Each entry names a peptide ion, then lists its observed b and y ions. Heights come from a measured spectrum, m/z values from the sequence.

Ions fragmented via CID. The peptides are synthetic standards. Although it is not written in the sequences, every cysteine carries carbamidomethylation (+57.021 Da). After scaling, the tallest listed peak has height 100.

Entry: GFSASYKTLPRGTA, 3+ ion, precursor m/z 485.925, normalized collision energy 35
205.097 8 b2
251.143 5 y5++
292.129 3 b3
358.208 1 y7++
363.166 2 b4
371.182 3 b7++
404.225 1 y4
421.706 3 b8++
450.198 3 b5
478.248 23 b9++
501.278 76 y5
503.788 4 y9++
526.774 2 b10++
547.304 13 y10++
582.822 12 y11++
604.825 3 b11++
614.362 4 y6
626.338 100 y12++
683.859 4 b13++
715.410 2 y7
741.357 1 b7
842.404 1 b8
955.488 2 b9

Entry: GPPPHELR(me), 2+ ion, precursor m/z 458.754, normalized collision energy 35
155.081 20 b2
189.135 3 y1
252.134 10 b3
284.664 11 y4++
302.219 16 y2
333.190 4 y5++
349.187 2 b4
381.716 92 y6++
430.243 9 y7++
431.261 5 y3
486.246 2 b5
568.320 4 y4
615.289 13 b6
665.373 52 y5
728.373 6 b7
762.426 100 y6

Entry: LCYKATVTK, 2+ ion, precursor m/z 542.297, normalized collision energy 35
248.160 10 y2
274.122 23 b2
324.208 1 y6++
347.229 4 y3
405.740 5 y7++
437.185 6 b3
448.277 9 y4
469.244 2 b8++
485.755 59 y8++
519.314 27 y5
565.280 2 b4
636.317 6 b5
647.409 26 y6
737.365 4 b6
810.472 100 y7
836.433 14 b7
937.481 13 b8
970.503 5 y8

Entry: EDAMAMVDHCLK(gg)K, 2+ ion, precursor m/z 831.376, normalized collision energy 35
245.077 1 b2
316.114 9 b3
389.251 15 y2
447.154 4 b4
457.729 1 y6++
500.697 5 b9++
502.335 5 y3
507.263 2 y7++
518.192 7 b5
572.784 16 y8++
608.302 20 y9++
637.254 1 b11++
649.232 9 b6
662.365 20 y4
673.823 16 y10++
709.341 100 y11++
748.300 7 b7
758.323 16 b12++
766.855 14 y12++
799.424 49 y5
863.327 6 b8
914.451 49 y6
1000.386 10 b9
1013.520 35 y7
1144.560 37 y8
1160.417 5 b10
1215.597 24 y9
1273.501 18 b11
1346.638 2 y10
1515.639 10 b12

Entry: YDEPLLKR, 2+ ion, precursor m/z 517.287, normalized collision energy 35
175.119 16 y1
279.098 49 b2
303.214 14 y2
313.721 14 y5++
378.242 39 y6++
408.140 24 b3
416.298 14 y3
435.756 22 y7++
505.193 4 b4
529.382 8 y4
618.277 4 b5
626.435 100 y5
731.361 4 b6
755.477 27 y6
870.504 8 y7

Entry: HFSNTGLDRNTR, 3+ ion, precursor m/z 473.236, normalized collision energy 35
273.659 8 y4++
285.135 17 b2
390.210 1 y3
514.749 1 b9++
523.771 2 y9++
546.311 2 y4
567.286 84 y10++
622.294 2 b11++
640.821 100 y11++
644.279 5 b6
872.390 2 b8

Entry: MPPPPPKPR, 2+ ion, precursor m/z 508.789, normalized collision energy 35
175.119 4 y1
229.101 11 b2
272.172 2 y2
297.690 10 y5++
326.153 10 b3
346.216 8 y6++
394.742 100 y7++
400.267 3 y3
423.206 4 b4
443.269 26 y8++
497.319 4 y4
594.372 5 y5
617.312 1 b6
691.425 11 y6
788.478 66 y7
842.459 3 b8
885.531 2 y8

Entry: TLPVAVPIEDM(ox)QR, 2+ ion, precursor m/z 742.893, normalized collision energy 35
450.213 2 y3
482.297 4 b5
565.240 2 y4
581.366 24 b6
635.827 100 y11++
694.282 1 y5
904.419 72 y7
1003.488 10 y8
1074.525 6 y9
1270.646 2 y11

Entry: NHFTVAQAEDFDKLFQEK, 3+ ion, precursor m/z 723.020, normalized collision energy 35
252.109 10 b2
276.155 3 y2
396.734 6 y6++
399.178 6 b3
399.698 3 b7++
404.214 2 y3
435.217 2 b8++
454.248 2 y7++
499.738 2 b9++
500.225 3 b4
527.782 7 y8++
551.282 7 y4
557.252 4 b10++
585.295 10 y9++
599.294 5 b5
630.786 7 b11++
664.366 11 y5
670.331 8 b6
685.335 21 y11++
688.299 11 b12++
749.365 4 y12++
752.347 3 b13++
784.883 16 y13++
792.461 3 y6
798.389 4 b7
808.889 5 b14++
834.417 10 y14++
869.426 4 b8
882.423 3 b15++
884.941 48 y15++
907.488 6 y7
946.452 5 b16++
958.475 100 y16++
998.469 2 b9
1010.974 2 b17++
1027.005 3 y17++
1054.557 3 y8
1113.496 3 b10
1169.584 4 y9
1298.626 5 y10
1375.591 2 b12

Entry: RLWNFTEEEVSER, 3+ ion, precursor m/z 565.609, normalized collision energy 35
175.119 3 y1
270.192 1 b2
304.162 19 y2
310.156 2 y5++
359.195 7 b5++
374.677 7 y6++
391.194 85 y3
409.719 27 b6++
439.199 9 y7++
456.272 5 b3
474.240 10 b7++
489.722 10 y8++
490.262 58 y4
538.762 29 b8++
570.315 8 b4
603.283 100 b9++
619.305 27 y5
620.278 8 y10++
652.817 98 b10++
696.333 26 b11++
717.383 18 b5
748.347 29 y6
760.854 8 b12++
818.431 14 b6
877.390 23 y7
947.473 13 b7
978.437 9 y8
1076.516 4 b8
1205.559 8 b9

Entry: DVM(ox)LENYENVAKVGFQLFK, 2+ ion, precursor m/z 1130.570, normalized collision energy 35
362.138 7 b3
407.265 8 y3
475.222 4 b4
519.311 2 y9++
535.324 7 y4
568.845 2 y10++
604.265 8 b5
682.392 12 y5
690.388 2 y12++
711.832 3 b12++
718.308 5 b6
739.414 100 y6
761.366 2 b13++
771.919 3 y13++
789.877 3 b14++
828.941 20 y14++
838.482 73 y7
863.411 7 b15++
881.371 17 b7
893.462 7 y15++
927.441 5 b16++
950.004 21 y16++
966.577 53 y8
983.983 7 b17++
1010.414 10 b8
1023.522 28 y17++
1037.614 84 y9
1057.517 9 b18++
1073.056 42 y18++
1136.683 12 y10
1223.525 45 b10
1250.726 53 y11
1294.562 15 b11
1379.768 52 y12
1422.657 3 b12
1521.725 57 b13
1542.832 33 y13
1578.747 6 b14
1656.874 40 y14
1725.815 6 b15
1785.917 15 y15
1853.874 6 b16
1899.001 9 y16
1966.958 10 b17